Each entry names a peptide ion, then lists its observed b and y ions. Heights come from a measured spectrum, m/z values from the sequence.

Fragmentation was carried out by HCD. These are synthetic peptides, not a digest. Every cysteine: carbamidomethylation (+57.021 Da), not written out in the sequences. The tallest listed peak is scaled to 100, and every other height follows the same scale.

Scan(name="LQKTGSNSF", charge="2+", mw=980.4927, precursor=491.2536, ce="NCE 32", peak_list=[(166.086,100,"y1"),(740.357,67,"y7"),(253.118,31,"y2"),(242.150,27,"b2"),(868.416,24,"y8"),(612.262,15,"y6")])

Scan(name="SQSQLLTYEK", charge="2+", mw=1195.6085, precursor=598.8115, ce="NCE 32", peak_list=[(981.525,100,"y8"),(216.098,90,"b2"),(540.266,45,"y4"),(653.350,37,"y5"),(766.435,34,"y6"),(439.219,25,"y3"),(894.493,16,"y7"),(147.113,12,"y1"),(276.155,12,"y2"),(303.130,10,"b3"),(544.273,4,"b5"),(431.188,3,"b4"),(657.357,1,"b6"),(758.404,1,"b7"),(447.750,1,"y7²⁺"),(1109.584,1,"y9")])

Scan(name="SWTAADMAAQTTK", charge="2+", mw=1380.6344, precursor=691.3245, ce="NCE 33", peak_list=[(274.119,100,"b2"),(1108.530,94,"y11"),(936.445,69,"y9"),(147.113,60,"y1"),(1007.483,58,"y10"),(865.408,51,"y8"),(750.381,39,"y7"),(548.304,35,"y5"),(349.208,32,"y3"),(619.341,32,"y6"),(477.267,26,"y4"),(375.166,17,"b3"),(248.160,16,"y2"),(446.203,11,"b4"),(517.241,8,"b5")])

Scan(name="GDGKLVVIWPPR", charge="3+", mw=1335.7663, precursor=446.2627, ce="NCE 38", peak_list=[(369.224,100,"y3"),(175.119,79,"y1"),(555.304,58,"y4"),(669.393,29,"b7"),(272.172,23,"y2"),(471.256,21,"b5"),(668.388,11,"y5"),(358.172,7,"b4"),(185.116,4,"y3²⁺"),(782.477,3,"b8"),(173.056,3,"b2")])

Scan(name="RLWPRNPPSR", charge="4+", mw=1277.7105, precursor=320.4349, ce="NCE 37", peak_list=[(175.119,100,"y1"),(412.230,37,"y7²⁺"),(412.238,37,"b6²⁺"),(359.204,35,"y3"),(262.151,32,"y2"),(456.257,26,"y4"),(355.216,25,"b5²⁺"),(270.192,24,"b2"),(363.704,5,"y6²⁺")])

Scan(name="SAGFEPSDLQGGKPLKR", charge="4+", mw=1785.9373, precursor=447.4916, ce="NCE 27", peak_list=[(648.375,100,"y12²⁺"),(432.586,48,"y12³⁺"),(378.248,39,"y7²⁺"),(599.849,35,"y11²⁺"),(556.333,35,"y10²⁺"),(442.277,28,"y8²⁺"),(159.076,24,"b2"),(498.819,24,"y9²⁺"),(513.351,23,"y4"),(492.209,17,"b5"),(712.896,14,"y13²⁺"),(755.489,10,"y7"),(363.166,9,"b4"),(791.321,8,"b8"),(216.098,8,"b3"),(175.119,7,"y1"),(332.882,4,"y9³⁺"),(257.179,4,"y4²⁺"),(883.547,3,"y8"),(698.467,2,"y6"),(349.737,2,"y6²⁺"),(295.187,1,"y8³⁺"),(416.298,1,"y3"),(589.262,1,"b6"),(538.282,1,"b16³⁺"),(303.214,1,"y2"),(676.294,1,"b7"),(996.631,1,"y9"),(641.446,1,"y5"),(904.405,1,"b9"),(371.224,1,"y10³⁺"),(475.600,1,"y13³⁺"),(321.227,1,"y5²⁺"),(543.630,1,"y15³⁺"),(400.235,1,"y11³⁺"),(814.941,1,"y15²⁺")])

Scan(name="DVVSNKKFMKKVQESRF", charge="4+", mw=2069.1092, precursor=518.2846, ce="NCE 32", peak_list=[(619.345,100,"y15³⁺"),(586.322,50,"y14³⁺"),(166.086,24,"y1"),(215.103,16,"b2"),(650.348,12,"y10²⁺"),(666.321,11,"y5"),(714.395,10,"y11²⁺"),(765.389,9,"y6"),(447.246,6,"y7²⁺"),(409.219,5,"y3"),(878.980,5,"y14²⁺"),(511.293,4,"y8²⁺"),(557.312,4,"y13³⁺"),(835.464,4,"y13²⁺"),(538.262,3,"y4"),(576.813,3,"y9²⁺")])

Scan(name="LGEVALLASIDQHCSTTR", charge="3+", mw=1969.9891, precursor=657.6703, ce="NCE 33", peak_list=[(300.155,100,"b3"),(638.291,74,"y11²⁺"),(171.113,71,"b2"),(1004.421,69,"y8"),(694.833,63,"y12²⁺"),(602.772,55,"y10²⁺"),(624.277,49,"y5"),(761.336,46,"y6"),(1275.575,46,"y11"),(1204.537,46,"y10"),(889.394,45,"y7"),(786.894,32,"y14²⁺"),(464.246,27,"y4"),(751.375,26,"y13²⁺"),(470.261,23,"b5"),(175.119,21,"y1"),(1117.505,21,"y9"),(559.256,20,"y9²⁺"),(502.714,20,"y8²⁺"),(399.224,15,"b4"),(1388.659,13,"y12"),(381.172,10,"y6²⁺"),(583.345,9,"b6"),(836.428,9,"y15²⁺"),(276.167,8,"y2"),(377.214,7,"y3"),(929.460,7,"y17²⁺"),(445.201,5,"y7²⁺")])